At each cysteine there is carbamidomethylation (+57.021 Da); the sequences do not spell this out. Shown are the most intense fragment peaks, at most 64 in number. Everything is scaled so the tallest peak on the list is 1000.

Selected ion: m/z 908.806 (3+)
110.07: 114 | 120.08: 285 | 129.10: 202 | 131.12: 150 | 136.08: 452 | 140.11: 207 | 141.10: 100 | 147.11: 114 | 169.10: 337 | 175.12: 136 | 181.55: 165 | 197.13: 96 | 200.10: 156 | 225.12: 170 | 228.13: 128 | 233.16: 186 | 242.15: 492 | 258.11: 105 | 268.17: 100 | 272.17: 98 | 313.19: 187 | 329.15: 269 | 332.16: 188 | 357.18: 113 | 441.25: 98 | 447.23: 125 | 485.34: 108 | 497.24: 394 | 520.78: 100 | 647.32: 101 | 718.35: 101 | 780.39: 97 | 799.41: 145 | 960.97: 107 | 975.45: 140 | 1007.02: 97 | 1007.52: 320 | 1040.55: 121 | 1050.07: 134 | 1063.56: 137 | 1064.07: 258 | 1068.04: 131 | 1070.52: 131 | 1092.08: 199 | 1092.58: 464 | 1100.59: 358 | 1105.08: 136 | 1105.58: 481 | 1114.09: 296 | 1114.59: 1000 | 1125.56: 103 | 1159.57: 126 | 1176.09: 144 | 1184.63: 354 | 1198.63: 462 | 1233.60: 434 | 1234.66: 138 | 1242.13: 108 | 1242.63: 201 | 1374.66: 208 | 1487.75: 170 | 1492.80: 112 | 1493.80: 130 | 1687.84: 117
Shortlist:
* LQAQLNELQAQLSQK[+56.0262]EQAAEHYK (high)
Modifications: propionylation on K15
Calculated mass: 2723.3879 Da
Explained intensity: 26%
Bonds covered: 11 of 22
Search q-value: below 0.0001
From protein: Nuclear mitotic apparatus protein 1 (NUMA1, Q14980)
Protein positions: 1589-1611
Species: Homo sapiens
Neutral mass: 2723.396 Da
Residues whose order the peaks leave open: L1-Q2, L5-Q11, S13-Q14, E16-Q17, A19-E20, H21-Y22
Fragment ions:
imm(H) 110.07
y1-H2O 129.10
imm(Y) 136.08
y1 147.11
b2-NH3 225.12
b2 242.15
b3 313.19
internal LNE 357.18
b4 441.25
y3 447.23
y5 647.32
y6 718.35
b7-NH3 780.39
y13-H2O++ 799.41
y8 975.45
y9 1159.57
y21++ 1242.13
y21++ isotope 1242.63
y11 1374.66
y12 1487.75

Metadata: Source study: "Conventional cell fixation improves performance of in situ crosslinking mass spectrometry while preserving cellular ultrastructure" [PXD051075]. Species in the dataset: Escherichia coli and Homo sapiens. Recorded for this sample: strain: A549; material: cells; treatment: no fixation; dose: 1 mM labeling reagent; time: 30 min labeling; medium: Ham's F-12K with 10% FBS. enzyme=trypsin. Fragmentation: HCD; instrument: Orbitrap Eclipse.